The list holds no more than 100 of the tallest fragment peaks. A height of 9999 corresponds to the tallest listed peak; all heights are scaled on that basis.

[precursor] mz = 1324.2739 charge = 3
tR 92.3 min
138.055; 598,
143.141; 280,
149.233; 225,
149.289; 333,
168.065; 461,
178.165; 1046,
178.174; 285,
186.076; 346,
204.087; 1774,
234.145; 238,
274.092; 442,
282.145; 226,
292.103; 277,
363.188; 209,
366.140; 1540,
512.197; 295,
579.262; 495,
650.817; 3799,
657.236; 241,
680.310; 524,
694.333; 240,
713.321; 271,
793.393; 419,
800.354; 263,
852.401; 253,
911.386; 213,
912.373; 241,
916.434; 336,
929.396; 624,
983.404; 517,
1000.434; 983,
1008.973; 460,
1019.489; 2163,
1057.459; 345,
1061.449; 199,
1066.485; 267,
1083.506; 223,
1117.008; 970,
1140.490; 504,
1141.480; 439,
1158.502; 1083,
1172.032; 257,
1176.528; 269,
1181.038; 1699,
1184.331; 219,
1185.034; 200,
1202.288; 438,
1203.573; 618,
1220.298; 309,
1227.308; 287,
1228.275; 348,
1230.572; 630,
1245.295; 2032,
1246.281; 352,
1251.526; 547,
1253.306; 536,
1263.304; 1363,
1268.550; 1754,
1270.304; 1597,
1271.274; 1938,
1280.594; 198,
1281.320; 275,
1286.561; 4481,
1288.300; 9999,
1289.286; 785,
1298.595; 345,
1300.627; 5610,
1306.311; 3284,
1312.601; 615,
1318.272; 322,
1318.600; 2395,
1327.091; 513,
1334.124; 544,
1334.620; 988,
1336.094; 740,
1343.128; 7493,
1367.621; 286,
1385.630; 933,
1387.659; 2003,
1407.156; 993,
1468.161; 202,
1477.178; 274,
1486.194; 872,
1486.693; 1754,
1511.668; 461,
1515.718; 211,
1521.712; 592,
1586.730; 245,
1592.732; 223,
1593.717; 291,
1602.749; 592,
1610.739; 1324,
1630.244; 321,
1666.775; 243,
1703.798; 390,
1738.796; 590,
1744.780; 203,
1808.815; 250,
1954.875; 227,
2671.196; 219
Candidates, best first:
1. NIQQDNSEAGTQPQVQTDGQQTSQSPPSPELTSEESK: 0.99
Mods: none; Elemental formula: C160H256N48O70; Calculated monoisotopic mass: 3969.7948 Da; Error: +1.3 ppm; Backbone bonds with an ion: 25 of 36; Protein: Heat shock protein 105 kDa (Hsph1, Q61699); Position in protein: 531-567; Residues whose order the peaks leave open: N1-N6, P13-Q14, G19-Q20, P27-S28, P29-E30, S33-E34, S36-K37
Peak labels: 1343.128: y25++; 1300.627: y12+; 1286.561: b12+; 650.817: y12++; 1318.600: parent-NH3+++; 1019.489: y9+; 1387.659: y13+; 1268.550: b12-H2O+; 1486.693: y28++ M+1; 1181.038: y22++; 1610.739: b15+; 1158.502: b11+; 1407.156: y26++; 1334.620: y25-NH3++; 1000.434: b9+; 1117.008: y21++; 1486.194: y28++; 1230.572: y23++; 929.396: b8+; 1203.573: y11+; 1602.749: y15+; 1521.712: y29++; 1738.796: b16+; 1334.124: y25-H2O++; 680.310: y6+; 983.404: b9-NH3+; 1140.490: b11-H2O+; 579.262: y5+; 1511.668: b14+; 1008.973: y19++; 1141.480: b11-NH3+; 793.393: y7+; 1703.798: y16+; 1057.459: b10+; 916.434: y17++; 1318.272: parent-H2O+++; 1593.717: b15-NH3+; 1477.178: y28-H2O++; 713.321: b6+; 1066.485: y20++; 800.354: b7+; 1172.032: y22-H2O++; 852.401: y16++; 912.373: b8-NH3+; 694.333: y13++; 234.145: y2+; 1954.875: b18+; 282.145: internal SPP; 1592.732: b15-H2O+; 2671.196: b25+; 911.386: b8-H2O+; 1515.718: y14+; 363.188: y3+

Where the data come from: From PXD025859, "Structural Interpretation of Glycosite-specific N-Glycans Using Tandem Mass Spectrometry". Sample details: organism: Mus musculus; material: brain; treatment: untreated; extract: C18 desalting, MAX then HILIC glycopeptide enrichment. The digesting enzyme was trypsin. MS instrument: Orbitrap Fusion Lumos | fragmentation: HCD.